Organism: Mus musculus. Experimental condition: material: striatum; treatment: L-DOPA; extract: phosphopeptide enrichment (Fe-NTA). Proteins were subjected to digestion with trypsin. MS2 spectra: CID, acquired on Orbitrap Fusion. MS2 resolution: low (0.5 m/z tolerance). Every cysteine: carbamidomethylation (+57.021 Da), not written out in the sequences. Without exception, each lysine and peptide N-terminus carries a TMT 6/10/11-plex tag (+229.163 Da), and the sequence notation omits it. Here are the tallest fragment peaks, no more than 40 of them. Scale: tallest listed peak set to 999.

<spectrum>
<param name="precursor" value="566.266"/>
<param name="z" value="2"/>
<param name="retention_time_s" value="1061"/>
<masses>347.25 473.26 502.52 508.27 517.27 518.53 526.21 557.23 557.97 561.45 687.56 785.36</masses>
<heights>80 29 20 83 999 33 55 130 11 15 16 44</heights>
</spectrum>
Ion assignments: y3 +TAR (347.25); b5 (785.36); b3-H3PO4 (473.26); b5-H3PO4 (687.56); precursor-H3PO4²⁺ (517.27); precursor-H2O²⁺ (557.23)
Proposed sequence: S(+79.97)SSVDTAR, 30% / SSS(+79.97)VDTAR, 30% / SS(+79.97)SVDTAR, 25%
Source protein: Disks large-associated protein 3 (Dlgap3, Q6PFD5) | Observed mass: 1130.517 Da